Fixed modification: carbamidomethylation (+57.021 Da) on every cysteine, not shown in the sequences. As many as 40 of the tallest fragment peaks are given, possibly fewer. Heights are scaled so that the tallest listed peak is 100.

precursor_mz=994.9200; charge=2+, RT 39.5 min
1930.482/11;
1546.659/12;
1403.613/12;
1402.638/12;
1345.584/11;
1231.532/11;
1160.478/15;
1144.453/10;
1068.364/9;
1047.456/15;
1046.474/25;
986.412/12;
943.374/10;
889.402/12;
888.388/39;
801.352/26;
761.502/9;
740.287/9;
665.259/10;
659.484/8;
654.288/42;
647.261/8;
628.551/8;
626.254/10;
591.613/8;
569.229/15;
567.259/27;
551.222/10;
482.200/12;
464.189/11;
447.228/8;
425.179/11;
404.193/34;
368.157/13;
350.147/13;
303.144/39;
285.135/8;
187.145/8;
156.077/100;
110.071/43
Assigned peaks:
156.077 y_1 +H
303.144 y_2 +F
404.193 y_3 +T
567.259 y_4 +Y
654.288 y_5 +S
801.352 y_6 +F
888.388 y_7 +S
1046.474 y_9 +GT
1160.478 y_10 +N
1231.532 y_11 +A
1345.584 y_13 +GG
1546.659 y_16 +GSG
943.374 b_13
285.135 y_2-H2O
368.157 b_5-H2O
425.179 b_6-H2O
482.200 b_7-H2O
569.229 b_8-H2O
626.254 b_9-H2O
740.287 b_11-H2O
986.412 p-NH3^2+
110.071 imm. H
Potential peptides:
1. GSGPSGGSGGGANGTSFSYTFH	0.99
PTMs: none
Precursor mass error: -2.1 ppm
Intensity explained: 74%
Observed mass: 1987.825 Da
Order not shown by the fragments: G1-G6, G7-G9, G14-T15

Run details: The specimen is from Homo sapiens. Fragmentation used: HCD.